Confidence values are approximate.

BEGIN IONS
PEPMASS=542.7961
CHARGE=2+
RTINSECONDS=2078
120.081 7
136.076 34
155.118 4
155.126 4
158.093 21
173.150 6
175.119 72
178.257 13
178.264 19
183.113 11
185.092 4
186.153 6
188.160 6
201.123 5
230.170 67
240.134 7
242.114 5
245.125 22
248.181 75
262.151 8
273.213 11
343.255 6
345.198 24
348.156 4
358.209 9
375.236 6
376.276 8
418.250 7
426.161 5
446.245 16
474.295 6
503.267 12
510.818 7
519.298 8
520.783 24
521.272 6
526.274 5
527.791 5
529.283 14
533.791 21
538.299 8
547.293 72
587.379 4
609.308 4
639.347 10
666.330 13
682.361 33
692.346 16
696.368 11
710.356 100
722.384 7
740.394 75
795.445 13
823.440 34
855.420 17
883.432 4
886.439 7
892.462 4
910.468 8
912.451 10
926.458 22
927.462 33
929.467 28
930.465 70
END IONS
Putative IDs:
  [+229.1629]-DTTYLSR - very high, 99%
PTMs: a TMT 6/10/11-plex tag on the N-terminus; Chemical formula: C44[13C]4H78N11[15N]O16; Matched intensity: 61%; Backbone bonds with an ion: 6 of 6; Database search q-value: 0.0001; Observed mass: 1083.578 Da
Assignments: [(136.076, "imm. Y"), (158.093, "y1-NH3"), (175.119, "y1"), (183.113, "int LS-H2O"), (201.123, "int LS"), (230.170, "tag ion"), (245.125, "y2-NH3"), (262.151, "y2"), (345.198, "b1"), (358.209, "y3-NH3"), (375.236, "y3"), (418.250, "a2"), (446.245, "b2"), (519.298, "a3"), (521.272, "y4-NH3"), (529.283, "b3-H2O"), (533.791, "parent-H2O²⁺"), (538.299, "y4"), (547.293, "b3"), (639.347, "y5"), (682.361, "a4"), (692.346, "b4-H2O"), (710.356, "b4"), (722.384, "y6-H2O"), (740.394, "y6"), (795.445, "a5"), (823.440, "b5"), (892.462, "b6-H2O"), (910.468, "b6")]

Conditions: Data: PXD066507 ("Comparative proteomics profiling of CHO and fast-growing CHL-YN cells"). Material from Cricetulus griseus was analysed. Conditions of this sample: tmt channels: CHO-K1-IgG cells, CHL-YN-IgG cells, lung tissue (triplicates); fraction: 24. Cleavage enzyme: trypsin. Precursors were fragmented using HCD; instrument: Orbitrap Fusion Lumos.